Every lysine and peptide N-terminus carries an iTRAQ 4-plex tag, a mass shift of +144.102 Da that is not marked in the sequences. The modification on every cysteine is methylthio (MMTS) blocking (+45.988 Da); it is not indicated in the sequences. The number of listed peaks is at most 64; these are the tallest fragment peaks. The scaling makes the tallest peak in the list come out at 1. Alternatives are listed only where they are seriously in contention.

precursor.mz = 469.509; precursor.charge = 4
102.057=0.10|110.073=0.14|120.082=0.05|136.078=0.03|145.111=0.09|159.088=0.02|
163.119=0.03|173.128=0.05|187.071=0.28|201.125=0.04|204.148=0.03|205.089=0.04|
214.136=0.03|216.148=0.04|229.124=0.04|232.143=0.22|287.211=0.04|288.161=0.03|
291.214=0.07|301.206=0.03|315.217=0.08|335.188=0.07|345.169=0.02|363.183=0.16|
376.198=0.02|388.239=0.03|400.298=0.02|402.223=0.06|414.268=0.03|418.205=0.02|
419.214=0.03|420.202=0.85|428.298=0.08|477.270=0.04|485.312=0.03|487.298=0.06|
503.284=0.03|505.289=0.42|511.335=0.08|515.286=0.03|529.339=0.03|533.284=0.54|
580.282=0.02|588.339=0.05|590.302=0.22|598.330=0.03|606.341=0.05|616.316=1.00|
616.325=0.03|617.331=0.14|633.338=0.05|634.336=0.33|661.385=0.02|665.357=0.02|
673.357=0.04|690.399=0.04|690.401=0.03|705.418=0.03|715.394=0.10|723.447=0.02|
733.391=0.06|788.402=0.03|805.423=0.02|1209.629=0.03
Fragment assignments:
- y1 +K, 291.214
- y5, 690.401
- y6 +D, 805.423
- y8++ +TV, 503.284
- y10 +GF, 1209.629
- b1 +A, 216.148
- b2 +V, 315.217
- b3 +L, 428.298
- b4 +T, 529.339
- y6-NH3, 788.402
- b4-H2O, 511.335
- b6-H2O, 705.418
- b8-H2O++, 477.270
- a3, 400.298
- immonium H, 110.073
- immonium F, 120.082
- intact tag, 145.111
Best candidate: AVLTHGFTVDGEGRK
Match probability: 90%
Mods: only the fixed ones; Elemental formula: C77[13C]6H135N23[15N]2O24; Calculated monoisotopic mass: 1874.0254 Da; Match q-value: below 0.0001; Protein's organism: Acidithiobacillus ferrooxidans

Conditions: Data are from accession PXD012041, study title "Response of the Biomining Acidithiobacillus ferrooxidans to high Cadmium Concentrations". In terms of species, the sample is from Acidithiobacillus ferrooxidans ATCC 53993. Sample details: strain: ATCC 53993; material: cells; itraq mix: control (114), adapted to 100 mM CdSO4 (115), 60 min shock in 75 mM CdSO4 (116). Cleavage enzyme: trypsin. Source instrument: TripleTOF 5600.